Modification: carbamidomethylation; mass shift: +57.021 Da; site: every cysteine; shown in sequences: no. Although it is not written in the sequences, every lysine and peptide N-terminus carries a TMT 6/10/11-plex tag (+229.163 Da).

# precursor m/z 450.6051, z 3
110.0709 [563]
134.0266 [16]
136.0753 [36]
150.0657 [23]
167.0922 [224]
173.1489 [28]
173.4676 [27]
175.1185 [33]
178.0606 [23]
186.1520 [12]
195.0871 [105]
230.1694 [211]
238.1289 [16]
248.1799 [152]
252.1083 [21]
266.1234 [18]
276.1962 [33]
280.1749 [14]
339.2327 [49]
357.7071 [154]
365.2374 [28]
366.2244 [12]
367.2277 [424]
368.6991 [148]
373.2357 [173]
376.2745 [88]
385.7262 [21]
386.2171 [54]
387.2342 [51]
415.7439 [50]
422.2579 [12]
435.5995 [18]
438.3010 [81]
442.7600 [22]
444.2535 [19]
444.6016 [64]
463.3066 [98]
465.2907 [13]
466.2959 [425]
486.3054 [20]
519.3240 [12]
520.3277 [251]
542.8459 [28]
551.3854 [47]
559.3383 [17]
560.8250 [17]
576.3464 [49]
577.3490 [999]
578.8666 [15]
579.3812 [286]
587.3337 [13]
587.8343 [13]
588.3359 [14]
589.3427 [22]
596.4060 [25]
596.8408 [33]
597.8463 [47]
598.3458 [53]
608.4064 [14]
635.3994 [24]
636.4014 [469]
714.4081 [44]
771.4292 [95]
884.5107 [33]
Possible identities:
- HVIGHGGSK, probability 0.99
Molecular formula: C54[13C]8H102N16[15N]2O15
Calculated mass: 1348.7981 Da
Error: -3.4 ppm
Bond coverage: 8 of 8
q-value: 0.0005
From protein: Putative SCP160 protein (CTHT_0044100, G0S906)
Species: Chaetomium thermophilum
Observed mass: 1348.793 Da
Residues the ladder does not order: none
Assigned peaks:
y4+	577.3490
imm(H)	110.0709
b4+	636.4014
b2+	466.2959
b1+	367.2277
b3+	579.3812
y3+	520.3277
int(GH-CO)	167.0922
tag ion	230.1694
y5++	357.7071
int(GH)	195.0871
y2+	463.3066
y6+	771.4292
y1+	376.2745
a2+	438.3010
p-H2O+++	444.6016
y6++	386.2171
b5++	387.2342
b6++	415.7439
a1+	339.2327
a3+	551.3854
y5+	714.4081
y7+	884.5107
y7++	442.7600
int(GHG)	252.1083
b7++	444.2535
y4-H2O+	559.3383
y4-H2O++	280.1749
a4+	608.4064

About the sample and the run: The sample is from Thermochaetoides thermophila. Conditions of this sample: strain: CGMCC 3.17990; material: mycelium; medium: CCM medium; time: 3 days growth; temperature: 30, 50 and 55 °C mixed in one TMT set; fraction: 16. Proteins were cut into peptides with trypsin. Spectra from Q Exactive Plus, fragmentation method HCD.